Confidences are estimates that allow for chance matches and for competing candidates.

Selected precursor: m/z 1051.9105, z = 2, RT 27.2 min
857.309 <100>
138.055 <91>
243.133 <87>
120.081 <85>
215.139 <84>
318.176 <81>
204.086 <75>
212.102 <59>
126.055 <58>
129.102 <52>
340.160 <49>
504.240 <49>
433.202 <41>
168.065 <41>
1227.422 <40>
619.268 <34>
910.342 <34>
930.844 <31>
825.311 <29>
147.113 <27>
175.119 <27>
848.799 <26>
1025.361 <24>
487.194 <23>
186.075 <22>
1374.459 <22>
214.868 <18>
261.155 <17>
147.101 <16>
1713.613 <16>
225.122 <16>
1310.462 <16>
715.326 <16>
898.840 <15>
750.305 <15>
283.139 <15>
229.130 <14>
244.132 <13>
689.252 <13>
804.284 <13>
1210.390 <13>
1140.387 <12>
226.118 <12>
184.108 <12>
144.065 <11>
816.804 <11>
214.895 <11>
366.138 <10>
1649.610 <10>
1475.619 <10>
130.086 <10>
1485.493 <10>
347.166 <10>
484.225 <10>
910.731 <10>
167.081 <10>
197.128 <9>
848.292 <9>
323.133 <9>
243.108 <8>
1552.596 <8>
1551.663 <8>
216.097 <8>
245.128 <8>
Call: EIFPNQM[+15.9949]SDDC[+57.0215]MDADGNK, probability 99%
Elemental formula: C83H127N23O35S3; Precursor error: +1.8 ppm; Cleavages seen: 14 of 17; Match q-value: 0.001; Protein match: Beta-microseminoprotein (Msmb, O08540); Location: 28-45; Taxon: Mus musculus; Precursor neutral mass: 2101.806 Da; Order not fixed by the main ion series: E1-I2, P4-Q6
Peaks accounted for:
147.11	y1
261.16	y2
318.18	y3
433.20	y4
504.24	y5
619.27	y6
750.31	y7
910.34	y8
1025.36	y9
1140.39	y10
1227.42	y11
1374.46	y12
1713.61	y15
857.31	y15++
930.84	y16++
243.13	b2
129.10	y1-H2O
130.09	y1-NH3
244.13	y2-NH3
1210.39	y11-NH3
1310.46	y12-CH4SO
1485.49	y13-NH3
1649.61	y15-CH4SO
825.31	y15-CH4SO++
848.80	y15-NH3++
898.84	y16-CH4SO++
225.12	b2-H2O
215.14	a2
184.11	internal PN-CO
212.10	internal PN
243.11	internal NQ
245.13	internal FP
340.16	internal PNQ
487.19	internal PNQM[+15.9949]
689.25	internal PNQM[+15.9949]SD
120.08	imm(F)

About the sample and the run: The sample originates from Mus musculus. Conditions of this sample: material: prostate tissue small extracellular vesicles; extract: ultracentrifugation with iodixanol density cushion. Proteins were cut into peptides with trypsin. Instrument: Q Exactive HF (fragmentation by HCD).